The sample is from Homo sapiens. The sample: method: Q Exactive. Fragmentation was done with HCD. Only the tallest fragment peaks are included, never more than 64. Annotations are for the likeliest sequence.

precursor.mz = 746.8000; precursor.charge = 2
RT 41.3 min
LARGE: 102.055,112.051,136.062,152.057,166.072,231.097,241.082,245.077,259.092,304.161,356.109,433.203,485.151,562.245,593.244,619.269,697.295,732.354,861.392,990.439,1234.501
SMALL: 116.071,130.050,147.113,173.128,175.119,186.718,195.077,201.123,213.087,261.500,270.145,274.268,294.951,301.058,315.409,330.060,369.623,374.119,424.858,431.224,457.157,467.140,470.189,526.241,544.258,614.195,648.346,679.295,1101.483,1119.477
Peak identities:
175.119 → y1
304.161 → y2
433.203 → y3
562.245 → y4
619.269 → y5
732.354 → y6
861.392 → y7
990.439 → y8
1119.477 → y9
1234.501 → y10
259.092 → b2
374.119 → b3
241.082 → b2-H2O
356.109 → b3-H2O
485.151 → b4-H2O
614.195 → b5-H2O
102.055 → a1
231.097 → a2
245.077 → int(ED)
Proposed peptides:
* EEDEEELGEEER: 0.99
Formula: C58H89N15O31
Calculated monoisotopic mass: 1491.5849 Da
Intensity explained: 57%
Backbone bonds with an ion: 10 of 11
Observed mass: 1491.585 Da